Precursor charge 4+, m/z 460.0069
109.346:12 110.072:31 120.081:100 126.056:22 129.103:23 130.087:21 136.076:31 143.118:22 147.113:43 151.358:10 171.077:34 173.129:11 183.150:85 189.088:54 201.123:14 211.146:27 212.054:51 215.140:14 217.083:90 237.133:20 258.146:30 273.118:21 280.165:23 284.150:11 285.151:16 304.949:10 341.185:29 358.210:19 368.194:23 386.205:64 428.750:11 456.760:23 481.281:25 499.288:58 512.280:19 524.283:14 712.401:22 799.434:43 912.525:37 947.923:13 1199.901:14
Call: QSGIIPISELSSLHVEK
How sure: confident
Competing matches: none
Theoretical neutral mass: 1835.9993 Da
Precursor error: -0.4 ppm
Matched intensity: 41%
Species: Bacillus subtilis
Residues the ladder does not order: Q1-G3, P6-E9, S12-L13, H14-E16
Fragment ions: 110.07 (imm H), 129.10 (y1-H2O), 130.09 (y1-NH3), 147.11 (y1), 258.15 (y2-H2O), 273.12 (b3), 358.21 (a4), 368.19 (b4-H2O), 386.21 (b4), 456.76 (y8^2+), 481.28 (b5-H2O), 499.29 (b5), 512.28 (y4), 712.40 (y6), 799.43 (y7), 912.53 (y8)

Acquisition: Source organism: Bacillus subtilis subsp. subtilis str. 168. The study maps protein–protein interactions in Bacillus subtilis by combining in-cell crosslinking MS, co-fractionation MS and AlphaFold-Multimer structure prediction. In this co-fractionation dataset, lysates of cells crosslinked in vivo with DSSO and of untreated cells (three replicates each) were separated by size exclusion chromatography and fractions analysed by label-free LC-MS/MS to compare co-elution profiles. Sample details: strain: 168. Proteolysis: trypsin. MS/MS acquired on Q Exactive.